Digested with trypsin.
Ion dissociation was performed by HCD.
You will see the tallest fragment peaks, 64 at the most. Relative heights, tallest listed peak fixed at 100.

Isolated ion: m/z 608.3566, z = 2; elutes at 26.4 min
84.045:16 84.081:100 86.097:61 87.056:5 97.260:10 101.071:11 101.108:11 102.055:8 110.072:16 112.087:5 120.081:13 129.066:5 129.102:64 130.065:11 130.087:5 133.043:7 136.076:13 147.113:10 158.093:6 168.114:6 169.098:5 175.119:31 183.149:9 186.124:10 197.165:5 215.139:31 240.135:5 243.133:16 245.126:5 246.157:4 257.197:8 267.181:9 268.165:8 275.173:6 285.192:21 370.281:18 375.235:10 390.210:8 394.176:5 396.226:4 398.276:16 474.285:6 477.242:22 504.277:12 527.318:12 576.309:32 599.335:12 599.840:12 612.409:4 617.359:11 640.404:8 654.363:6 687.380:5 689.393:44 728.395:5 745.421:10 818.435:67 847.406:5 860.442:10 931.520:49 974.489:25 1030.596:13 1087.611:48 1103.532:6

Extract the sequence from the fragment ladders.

A precursor at m/z 608.3566 with charge 2+ means a neutral mass of 1214.699 Da.

y series, C-terminal end first, starting from the mass of water plus a proton (19.018):
y1 175.119: +156.101 = R
y(n) 390.210: +215.091 = a gap that could be N + T, or Q + S
y(n) 477.242: +87.032 = S
y(n) 576.309: +99.067 = V
y(n) 689.393: +113.084 = L/I
y(n) 818.435: +129.042 = E
y(n) 931.520: +113.085 = L/I
y(n) 1030.596: +99.076 = V
y(n) 1087.611: +57.015 = G
Delta (MH+ - last y): 128.09 = K

Reading the b ions from the N-terminus, with a proton (1.007) as the start:
b2 186.124: +185.117 = a gap that could be G + K
b3 285.192: +99.068 = V
b4 398.276: +113.084 = L/I
b5 527.318: +129.042 = E
b6 640.404: +113.086 = L/I

Reading, N- to C-terminus: KGVLELVS<gap 215.091>R (unresolved stretches are given as masses). I and L are not distinguished.

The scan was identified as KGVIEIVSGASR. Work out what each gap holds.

- GAS: calculated 215.091, observed 215.091
Peptide mass: 1214.698 Da (calculated).

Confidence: 99%
Explained peaks:
Imm-K-NH3: 84.08
y8: 818.44
Imm-L/I: 86.10
y9: 931.52
y11: 1087.61
y7: 689.39
y6: 576.31
y1: 175.12
int. IE-CO: 215.14
y5: 477.24
b3: 285.19
a4: 370.28
b4: 398.28
int. IE: 243.13
Imm-E-H2O: 84.05
y10: 1030.60
prec-NH3++: 599.84
b5: 527.32
int. GA-CO: 101.07
a1: 101.11
b2: 186.12
b3-H2O: 267.18
a3: 257.20
Imm-E: 102.06
b3-NH3: 268.17
y4: 390.21
b6: 640.40
b2-H2O: 168.11
y1-NH3: 158.09
b2-NH3: 169.10
Imm-R-NH3: 112.09
y2-NH3: 245.13
int. GA: 129.07
a6: 612.41